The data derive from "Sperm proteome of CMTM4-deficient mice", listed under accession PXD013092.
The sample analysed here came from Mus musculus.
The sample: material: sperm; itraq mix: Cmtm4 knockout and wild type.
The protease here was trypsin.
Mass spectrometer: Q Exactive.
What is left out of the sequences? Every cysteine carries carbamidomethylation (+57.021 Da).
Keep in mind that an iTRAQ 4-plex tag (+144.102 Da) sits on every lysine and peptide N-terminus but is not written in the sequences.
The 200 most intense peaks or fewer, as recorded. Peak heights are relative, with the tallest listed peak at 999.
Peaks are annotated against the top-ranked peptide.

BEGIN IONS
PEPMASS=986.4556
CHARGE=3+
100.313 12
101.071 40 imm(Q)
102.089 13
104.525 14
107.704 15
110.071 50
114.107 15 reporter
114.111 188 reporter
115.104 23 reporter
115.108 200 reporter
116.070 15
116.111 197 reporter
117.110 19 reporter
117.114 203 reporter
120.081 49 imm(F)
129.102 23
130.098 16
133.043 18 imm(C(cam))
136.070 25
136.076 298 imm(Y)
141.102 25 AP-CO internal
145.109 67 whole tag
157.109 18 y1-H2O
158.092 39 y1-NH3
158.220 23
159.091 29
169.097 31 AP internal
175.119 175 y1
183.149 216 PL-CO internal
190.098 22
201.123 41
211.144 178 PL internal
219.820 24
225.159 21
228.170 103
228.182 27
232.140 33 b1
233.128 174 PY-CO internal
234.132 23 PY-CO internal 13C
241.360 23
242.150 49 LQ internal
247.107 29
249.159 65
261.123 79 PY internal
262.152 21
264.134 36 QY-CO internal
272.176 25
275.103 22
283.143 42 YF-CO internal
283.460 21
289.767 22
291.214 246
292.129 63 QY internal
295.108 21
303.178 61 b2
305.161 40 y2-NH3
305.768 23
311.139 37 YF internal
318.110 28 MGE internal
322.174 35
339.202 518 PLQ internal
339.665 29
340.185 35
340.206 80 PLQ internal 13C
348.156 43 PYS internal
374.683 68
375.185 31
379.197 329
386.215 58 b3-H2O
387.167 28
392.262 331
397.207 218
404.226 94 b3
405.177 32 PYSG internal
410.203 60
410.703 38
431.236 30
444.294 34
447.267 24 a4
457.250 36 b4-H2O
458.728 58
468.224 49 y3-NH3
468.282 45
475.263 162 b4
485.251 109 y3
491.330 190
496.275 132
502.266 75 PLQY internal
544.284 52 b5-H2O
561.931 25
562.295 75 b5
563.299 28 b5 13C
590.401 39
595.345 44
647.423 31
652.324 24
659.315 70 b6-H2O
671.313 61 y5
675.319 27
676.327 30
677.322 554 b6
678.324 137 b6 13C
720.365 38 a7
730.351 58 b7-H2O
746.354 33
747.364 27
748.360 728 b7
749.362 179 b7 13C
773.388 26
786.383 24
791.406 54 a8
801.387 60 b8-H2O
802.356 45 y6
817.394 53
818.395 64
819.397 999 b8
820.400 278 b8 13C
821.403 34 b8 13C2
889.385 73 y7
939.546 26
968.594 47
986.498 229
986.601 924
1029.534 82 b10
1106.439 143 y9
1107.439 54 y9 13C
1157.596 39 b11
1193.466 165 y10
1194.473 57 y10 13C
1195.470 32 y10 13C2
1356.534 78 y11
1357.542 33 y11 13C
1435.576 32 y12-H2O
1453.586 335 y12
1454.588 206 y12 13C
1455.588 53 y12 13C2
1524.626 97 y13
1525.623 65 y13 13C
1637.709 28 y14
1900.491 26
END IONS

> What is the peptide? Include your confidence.
SATASDAAPLQYLAPYSGCSMGEYFR (confidence 99%)

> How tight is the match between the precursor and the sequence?
Since the calculated m/z is 986.4571, the error works out to -1.5 ppm.

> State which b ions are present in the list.
b1, b2, b3, b4, b5, b6, b7, b8, b10 and b11.

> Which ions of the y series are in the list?
y1, y3, y5, y6, y7, y9, y10, y11, y12, y13 and y14.